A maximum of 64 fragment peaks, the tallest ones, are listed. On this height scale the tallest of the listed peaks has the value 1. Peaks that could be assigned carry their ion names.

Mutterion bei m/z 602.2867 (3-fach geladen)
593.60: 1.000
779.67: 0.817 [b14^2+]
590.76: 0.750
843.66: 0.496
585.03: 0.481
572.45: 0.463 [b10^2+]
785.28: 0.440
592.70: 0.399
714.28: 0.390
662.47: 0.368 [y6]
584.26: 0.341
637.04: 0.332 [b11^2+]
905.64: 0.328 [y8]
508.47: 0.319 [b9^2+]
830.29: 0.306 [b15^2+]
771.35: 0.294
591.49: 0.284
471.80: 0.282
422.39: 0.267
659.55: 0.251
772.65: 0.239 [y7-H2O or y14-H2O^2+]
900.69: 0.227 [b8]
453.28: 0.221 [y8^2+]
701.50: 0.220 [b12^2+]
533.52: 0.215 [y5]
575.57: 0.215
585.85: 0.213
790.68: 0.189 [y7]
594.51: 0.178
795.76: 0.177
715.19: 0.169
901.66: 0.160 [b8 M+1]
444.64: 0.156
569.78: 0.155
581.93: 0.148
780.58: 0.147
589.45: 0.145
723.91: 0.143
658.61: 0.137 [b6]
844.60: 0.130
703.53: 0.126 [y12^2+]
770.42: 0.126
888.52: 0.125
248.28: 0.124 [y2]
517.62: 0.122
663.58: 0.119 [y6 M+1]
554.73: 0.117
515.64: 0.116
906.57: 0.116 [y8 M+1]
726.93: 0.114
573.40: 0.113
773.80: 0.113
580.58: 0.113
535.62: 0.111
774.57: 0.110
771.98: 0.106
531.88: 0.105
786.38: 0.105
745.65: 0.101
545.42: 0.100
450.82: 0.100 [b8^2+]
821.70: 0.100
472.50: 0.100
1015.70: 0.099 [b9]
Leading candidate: KDGVEELEDQEEGVTK
Confidence in the match: almost certain, 99%
Not ruled out: -
Mods: none
Calculated mass: 1803.8374 Da
Precursor mass error: +0.5 ppm
Explained intensity: 35%
Backbone bonds with an ion: 9 of 15
Taxon: Selaginella moellendorffii
Neutral mass: 1803.838 Da

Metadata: Organism: Selaginella moellendorffii. Digested with trypsin. Tandem mass spectra were obtained on Orbitrap Fusion Lumos. Low-resolution MS/MS; allow 0.5 m/z on fragment masses.